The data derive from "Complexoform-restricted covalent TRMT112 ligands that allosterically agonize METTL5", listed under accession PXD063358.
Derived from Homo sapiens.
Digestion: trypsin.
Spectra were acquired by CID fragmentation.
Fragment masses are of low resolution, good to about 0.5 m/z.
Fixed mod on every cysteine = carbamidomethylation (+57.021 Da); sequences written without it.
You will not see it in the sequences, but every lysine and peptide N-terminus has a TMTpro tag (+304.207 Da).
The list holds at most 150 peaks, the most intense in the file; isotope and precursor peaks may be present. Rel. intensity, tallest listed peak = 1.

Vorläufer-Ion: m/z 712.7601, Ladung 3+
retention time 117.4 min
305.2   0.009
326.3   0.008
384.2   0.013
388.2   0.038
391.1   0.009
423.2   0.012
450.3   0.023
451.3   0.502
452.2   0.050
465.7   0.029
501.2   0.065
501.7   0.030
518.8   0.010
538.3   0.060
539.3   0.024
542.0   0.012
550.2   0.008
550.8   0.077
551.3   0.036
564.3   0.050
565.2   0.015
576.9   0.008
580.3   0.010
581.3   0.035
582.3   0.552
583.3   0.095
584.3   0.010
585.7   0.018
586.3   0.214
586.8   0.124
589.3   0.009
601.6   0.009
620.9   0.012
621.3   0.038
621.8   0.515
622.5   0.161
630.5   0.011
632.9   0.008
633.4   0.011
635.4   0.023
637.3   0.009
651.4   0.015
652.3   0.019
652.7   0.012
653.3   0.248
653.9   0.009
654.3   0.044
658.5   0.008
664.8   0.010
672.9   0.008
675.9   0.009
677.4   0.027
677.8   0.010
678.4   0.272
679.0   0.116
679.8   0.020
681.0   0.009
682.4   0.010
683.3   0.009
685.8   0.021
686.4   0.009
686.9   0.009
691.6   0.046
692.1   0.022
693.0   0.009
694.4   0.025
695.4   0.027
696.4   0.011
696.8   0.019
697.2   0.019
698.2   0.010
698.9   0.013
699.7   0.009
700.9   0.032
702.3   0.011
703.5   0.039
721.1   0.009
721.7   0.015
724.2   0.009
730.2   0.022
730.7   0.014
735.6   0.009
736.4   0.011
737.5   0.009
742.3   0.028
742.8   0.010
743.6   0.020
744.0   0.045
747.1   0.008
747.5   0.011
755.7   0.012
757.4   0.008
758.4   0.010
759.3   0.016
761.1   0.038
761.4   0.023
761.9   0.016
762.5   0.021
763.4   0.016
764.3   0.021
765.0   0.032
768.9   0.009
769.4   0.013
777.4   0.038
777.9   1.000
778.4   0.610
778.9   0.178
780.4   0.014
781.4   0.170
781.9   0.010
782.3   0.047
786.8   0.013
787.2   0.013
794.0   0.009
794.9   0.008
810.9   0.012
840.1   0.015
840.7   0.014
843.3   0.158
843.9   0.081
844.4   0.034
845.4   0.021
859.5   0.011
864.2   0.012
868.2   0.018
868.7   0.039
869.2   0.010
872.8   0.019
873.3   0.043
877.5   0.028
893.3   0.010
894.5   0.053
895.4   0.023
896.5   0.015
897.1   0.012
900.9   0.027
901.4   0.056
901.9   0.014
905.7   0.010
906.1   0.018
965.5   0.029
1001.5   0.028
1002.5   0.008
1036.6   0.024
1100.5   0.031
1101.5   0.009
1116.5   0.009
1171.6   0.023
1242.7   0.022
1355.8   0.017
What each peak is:
451.3	y1
582.3	y2
653.3	y3
781.4	y4
894.5	y5
965.5	y6
1036.6	y7
1001.5	b8
501.2	b8(2+)
1100.5	b9
550.8	b9(2+)
1171.6	b10
586.3	b10(2+)
1242.7	b11
621.8	b11(2+)
678.4	b12(2+)
777.9	b14(2+)
843.3	b15(2+)
564.3	y2-H2O
635.4	y3-H2O
877.5	y5-NH3
452.2	y1 M+1
565.2	y2-H2O M+1
583.3	y2 M+1
895.4	y5 M+1
1002.5	b8 M+1
1101.5	b9 M+1
ID: IIVEGGGAVAALQAMK
Certainty: 99%
PTMs: only the fixed ones; Formula: C83[13C]14H168N20[15N]4O26S; Precursor mass error: -2.3 ppm; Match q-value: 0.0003; Protein: Armadillo repeat-containing protein 6 (ARMC6, Q6NXE6); Protein positions: 407-422; Observed mass: 2135.258 Da